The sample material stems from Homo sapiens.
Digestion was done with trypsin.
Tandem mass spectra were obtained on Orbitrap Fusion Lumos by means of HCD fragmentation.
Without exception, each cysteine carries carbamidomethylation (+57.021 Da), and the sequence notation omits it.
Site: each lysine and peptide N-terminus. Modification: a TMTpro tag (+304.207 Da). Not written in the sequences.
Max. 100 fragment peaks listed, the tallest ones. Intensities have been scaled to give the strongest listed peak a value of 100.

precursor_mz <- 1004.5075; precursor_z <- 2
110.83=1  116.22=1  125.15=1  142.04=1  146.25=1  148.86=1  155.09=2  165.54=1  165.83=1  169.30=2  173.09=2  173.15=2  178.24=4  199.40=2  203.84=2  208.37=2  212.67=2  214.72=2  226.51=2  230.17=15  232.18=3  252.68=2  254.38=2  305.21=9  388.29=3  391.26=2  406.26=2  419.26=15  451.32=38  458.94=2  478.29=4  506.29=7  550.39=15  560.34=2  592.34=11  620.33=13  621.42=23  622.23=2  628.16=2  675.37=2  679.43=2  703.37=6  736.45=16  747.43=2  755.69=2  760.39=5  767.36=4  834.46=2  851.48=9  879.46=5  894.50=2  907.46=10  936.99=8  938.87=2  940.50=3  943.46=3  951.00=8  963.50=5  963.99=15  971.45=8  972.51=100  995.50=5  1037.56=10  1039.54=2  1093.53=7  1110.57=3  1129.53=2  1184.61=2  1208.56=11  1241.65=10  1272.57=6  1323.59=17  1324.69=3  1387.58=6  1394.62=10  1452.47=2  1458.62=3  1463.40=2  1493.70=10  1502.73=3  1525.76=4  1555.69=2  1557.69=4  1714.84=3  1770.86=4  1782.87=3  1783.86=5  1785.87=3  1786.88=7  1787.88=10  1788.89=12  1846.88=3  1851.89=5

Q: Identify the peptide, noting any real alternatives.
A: NSNM[+15.9949]GFWDDAVK
Certainty: high

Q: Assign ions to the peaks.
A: 451.32 -> y1 | 550.39 -> y2 | 621.42 -> y3 | 736.45 -> y4 | 851.48 -> y5 | 1037.56 -> y6 | 1184.61 -> y7 | 1241.65 -> y8 | 1502.73 -> y10 | 419.26 -> b1 | 506.29 -> b2 | 620.33 -> b3 | 767.36 -> b4 | 971.45 -> b6 | 1272.57 -> b8 | 1387.58 -> b9 | 1458.62 -> b10 | 1557.69 -> b11 | 834.46 -> y5-17 | 1324.69 -> y9-64 | 1525.76 -> y11-64 | 703.37 -> b4-64 | 760.39 -> b5-64 | 907.46 -> b6-64 | 1093.53 -> b7-64 | 1208.56 -> b8-64 | 1323.59 -> b9-64 | 1394.62 -> b10-64 | 1493.70 -> b11-64 | 391.26 -> a1 | 478.29 -> a2 | 592.34 -> a3 | 943.46 -> a6 | 972.51 -> prec-64^2 | 995.50 -> prec-18^2 | 305.21 -> cleaved tag